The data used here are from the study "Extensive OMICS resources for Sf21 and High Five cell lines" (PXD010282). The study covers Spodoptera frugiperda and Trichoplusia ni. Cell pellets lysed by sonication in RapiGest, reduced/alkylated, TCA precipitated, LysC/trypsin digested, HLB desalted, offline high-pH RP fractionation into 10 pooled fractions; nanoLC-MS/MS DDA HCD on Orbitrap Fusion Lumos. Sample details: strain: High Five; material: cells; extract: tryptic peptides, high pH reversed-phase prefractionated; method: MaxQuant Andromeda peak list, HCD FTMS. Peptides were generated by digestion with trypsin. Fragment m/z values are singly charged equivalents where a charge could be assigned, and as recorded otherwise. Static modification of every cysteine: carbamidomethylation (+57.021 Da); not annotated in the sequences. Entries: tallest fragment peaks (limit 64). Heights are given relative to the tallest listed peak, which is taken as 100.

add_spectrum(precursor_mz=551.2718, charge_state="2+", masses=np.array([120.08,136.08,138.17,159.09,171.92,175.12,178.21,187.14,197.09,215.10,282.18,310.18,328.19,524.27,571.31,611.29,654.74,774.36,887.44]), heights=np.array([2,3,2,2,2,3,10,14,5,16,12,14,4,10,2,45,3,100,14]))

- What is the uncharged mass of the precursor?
  Computed: 1100.529 Da. Method: (m/z − 1.00728) × 2.

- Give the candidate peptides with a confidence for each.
  [+42.0106]-ATLYSWYR
How sure: 0.99
Not ruled out: none in contention

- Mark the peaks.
  774.36 = y5; 611.29 = y4; 215.10 = b2; 887.44 = y6; 310.18 = b3-H2O; 524.27 = y3; 197.09 = b2-H2O; 328.19 = b3; 175.12 = y1; 136.08 = imm(Y); 159.09 = imm(W)

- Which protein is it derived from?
  Elongation of very long chain fatty acids protein (LOC113502299, A0A7E5WGW9, Trichoplusia ni), residues 2 to 9.

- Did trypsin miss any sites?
  Zero.